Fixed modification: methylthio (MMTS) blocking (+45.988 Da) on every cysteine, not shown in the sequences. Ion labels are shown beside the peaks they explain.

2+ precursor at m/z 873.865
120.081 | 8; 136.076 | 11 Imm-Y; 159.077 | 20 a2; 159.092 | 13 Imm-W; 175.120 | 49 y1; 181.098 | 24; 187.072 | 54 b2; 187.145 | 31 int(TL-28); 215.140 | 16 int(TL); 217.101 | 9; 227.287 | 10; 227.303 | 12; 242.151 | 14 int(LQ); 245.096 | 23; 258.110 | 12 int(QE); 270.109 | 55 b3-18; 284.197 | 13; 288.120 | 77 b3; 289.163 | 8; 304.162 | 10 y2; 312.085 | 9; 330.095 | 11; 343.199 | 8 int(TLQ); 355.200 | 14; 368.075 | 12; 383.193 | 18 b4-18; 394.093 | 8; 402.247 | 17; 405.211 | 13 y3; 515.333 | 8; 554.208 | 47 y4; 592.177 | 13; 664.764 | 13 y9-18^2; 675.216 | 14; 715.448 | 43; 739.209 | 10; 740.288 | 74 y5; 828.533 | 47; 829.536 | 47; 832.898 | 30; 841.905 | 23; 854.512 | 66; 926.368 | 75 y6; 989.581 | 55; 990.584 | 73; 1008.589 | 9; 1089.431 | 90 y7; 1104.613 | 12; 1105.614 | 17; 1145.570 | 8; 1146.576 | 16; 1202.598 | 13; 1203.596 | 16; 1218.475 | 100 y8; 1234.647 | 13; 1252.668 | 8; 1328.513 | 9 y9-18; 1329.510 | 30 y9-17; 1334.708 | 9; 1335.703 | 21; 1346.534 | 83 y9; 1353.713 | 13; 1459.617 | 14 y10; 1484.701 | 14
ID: GETLQEYWWCTER - 99%
Modifications: only the fixed ones
Elemental formula: C77H107N19O24S2
Explained intensity: 55%
Bonds covered: 11 of 12
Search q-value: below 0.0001
Residues whose order the peaks leave open: G1-E2

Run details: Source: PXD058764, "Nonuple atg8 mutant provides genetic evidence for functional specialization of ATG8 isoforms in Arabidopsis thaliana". The sample under study is from Arabidopsis thaliana. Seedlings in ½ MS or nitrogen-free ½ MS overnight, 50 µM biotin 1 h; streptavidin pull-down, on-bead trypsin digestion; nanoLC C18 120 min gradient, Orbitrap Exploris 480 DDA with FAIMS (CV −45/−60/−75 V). Cleavage enzyme: trypsin. Setup: Orbitrap Exploris 480, HCD.